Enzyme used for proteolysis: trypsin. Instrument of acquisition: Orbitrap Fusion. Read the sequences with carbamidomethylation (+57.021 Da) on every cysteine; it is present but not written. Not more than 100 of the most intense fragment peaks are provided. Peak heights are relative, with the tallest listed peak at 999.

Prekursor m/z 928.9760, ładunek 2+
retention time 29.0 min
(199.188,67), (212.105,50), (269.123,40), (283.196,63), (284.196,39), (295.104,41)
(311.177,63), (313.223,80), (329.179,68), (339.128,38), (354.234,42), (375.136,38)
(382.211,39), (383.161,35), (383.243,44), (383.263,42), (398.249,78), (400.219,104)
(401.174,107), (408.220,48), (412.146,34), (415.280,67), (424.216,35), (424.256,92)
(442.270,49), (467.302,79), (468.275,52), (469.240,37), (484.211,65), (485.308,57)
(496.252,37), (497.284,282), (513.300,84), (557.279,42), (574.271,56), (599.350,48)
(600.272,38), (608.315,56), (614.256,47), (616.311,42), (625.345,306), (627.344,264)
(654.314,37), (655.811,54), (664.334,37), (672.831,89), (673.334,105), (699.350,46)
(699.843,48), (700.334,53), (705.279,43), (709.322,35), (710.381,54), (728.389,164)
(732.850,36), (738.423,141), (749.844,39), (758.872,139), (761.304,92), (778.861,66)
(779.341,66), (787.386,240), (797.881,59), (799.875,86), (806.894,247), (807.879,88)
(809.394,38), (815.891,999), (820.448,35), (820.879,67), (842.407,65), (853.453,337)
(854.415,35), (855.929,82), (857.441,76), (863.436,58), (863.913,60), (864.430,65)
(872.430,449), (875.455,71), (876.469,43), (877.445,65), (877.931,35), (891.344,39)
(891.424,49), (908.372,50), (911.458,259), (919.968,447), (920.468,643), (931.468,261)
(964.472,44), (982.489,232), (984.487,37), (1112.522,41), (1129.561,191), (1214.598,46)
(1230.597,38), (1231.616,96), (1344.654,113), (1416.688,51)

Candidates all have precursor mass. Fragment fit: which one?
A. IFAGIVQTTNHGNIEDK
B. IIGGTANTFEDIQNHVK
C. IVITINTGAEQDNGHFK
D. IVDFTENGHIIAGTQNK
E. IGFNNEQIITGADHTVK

B, which is IIGGTANTFEDIQNHVK.

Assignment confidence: confident, 99%
Marked peaks: 284.196 -> b(3) | 329.179 -> IGGT internal | 383.243 -> y(3) | 424.256 -> b(5)-H2O | 442.270 -> b(5) | 485.308 -> a(6) | 497.284 -> y(4) | 513.300 -> b(6) | 599.350 -> a(7) | 608.315 -> y(5)-NH3 | 625.345 -> y(5) | 627.344 -> b(7) | 672.831 -> y(11)^2+ | 673.334 -> y(11)^2+ isotope | 699.350 -> y(12)-H2O^2+ | 699.843 -> y(12)-NH3^2+ | 710.381 -> b(8)-H2O | 728.389 -> b(8) | 738.423 -> y(6) | 758.872 -> y(13)^2+ | 778.861 -> y(14)-NH3^2+ | 787.386 -> y(14)^2+ | 797.881 -> b(15)-NH3^2+ | 806.894 -> y(15)-H2O^2+ | 815.891 -> y(15)^2+ | 853.453 -> y(7) | 855.929 -> b(16)^2+ | 857.441 -> b(9)-H2O | 863.436 -> y(16)-H2O^2+ | 863.913 -> y(16)-NH3^2+ | 872.430 -> y(16)^2+ | 875.455 -> b(9) | 919.968 -> prec-H2O^2+ | 920.468 -> prec-NH3^2+ | 964.472 -> y(8)-H2O | 982.489 -> y(8) | 1112.522 -> y(9)-NH3 | 1129.561 -> y(9) | 1214.598 -> b(12)-H2O | 1230.597 -> y(10) | 1344.654 -> y(11)